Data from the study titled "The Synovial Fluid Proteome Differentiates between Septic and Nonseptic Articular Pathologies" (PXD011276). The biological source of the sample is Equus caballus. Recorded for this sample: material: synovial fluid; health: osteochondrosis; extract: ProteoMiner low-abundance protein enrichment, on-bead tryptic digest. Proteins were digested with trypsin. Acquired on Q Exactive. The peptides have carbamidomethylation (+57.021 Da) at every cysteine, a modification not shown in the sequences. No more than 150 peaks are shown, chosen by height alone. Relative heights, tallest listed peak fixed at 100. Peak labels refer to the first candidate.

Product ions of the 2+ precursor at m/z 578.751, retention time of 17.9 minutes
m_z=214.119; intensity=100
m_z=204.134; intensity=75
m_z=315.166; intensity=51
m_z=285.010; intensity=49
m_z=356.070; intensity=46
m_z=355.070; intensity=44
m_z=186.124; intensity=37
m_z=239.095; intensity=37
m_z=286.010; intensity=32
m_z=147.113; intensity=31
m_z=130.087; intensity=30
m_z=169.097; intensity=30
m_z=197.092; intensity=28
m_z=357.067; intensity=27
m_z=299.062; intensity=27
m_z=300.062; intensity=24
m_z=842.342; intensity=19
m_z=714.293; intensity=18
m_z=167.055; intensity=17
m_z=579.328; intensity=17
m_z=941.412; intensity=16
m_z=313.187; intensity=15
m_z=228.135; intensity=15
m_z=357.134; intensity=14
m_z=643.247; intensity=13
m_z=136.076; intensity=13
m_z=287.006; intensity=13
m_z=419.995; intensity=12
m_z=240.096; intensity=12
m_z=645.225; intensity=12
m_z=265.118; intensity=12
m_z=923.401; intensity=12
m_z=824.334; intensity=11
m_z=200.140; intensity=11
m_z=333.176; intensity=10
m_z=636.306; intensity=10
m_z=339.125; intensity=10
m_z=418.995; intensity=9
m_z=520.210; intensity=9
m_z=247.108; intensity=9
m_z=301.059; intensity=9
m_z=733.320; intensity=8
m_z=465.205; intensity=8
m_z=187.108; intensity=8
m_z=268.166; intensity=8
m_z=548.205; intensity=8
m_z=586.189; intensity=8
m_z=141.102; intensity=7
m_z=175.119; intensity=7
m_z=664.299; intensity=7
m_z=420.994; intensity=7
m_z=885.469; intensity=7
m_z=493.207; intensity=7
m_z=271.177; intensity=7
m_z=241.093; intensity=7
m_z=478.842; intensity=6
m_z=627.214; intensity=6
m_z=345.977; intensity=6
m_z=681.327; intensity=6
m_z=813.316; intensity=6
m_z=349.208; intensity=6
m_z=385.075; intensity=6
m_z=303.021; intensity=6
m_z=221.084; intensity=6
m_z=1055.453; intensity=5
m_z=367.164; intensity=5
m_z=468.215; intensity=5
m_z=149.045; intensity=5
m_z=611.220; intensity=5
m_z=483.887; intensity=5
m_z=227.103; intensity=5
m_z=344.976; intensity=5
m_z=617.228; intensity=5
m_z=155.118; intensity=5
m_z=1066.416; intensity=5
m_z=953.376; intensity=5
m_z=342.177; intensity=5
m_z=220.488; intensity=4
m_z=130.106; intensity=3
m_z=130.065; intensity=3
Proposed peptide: no reliable match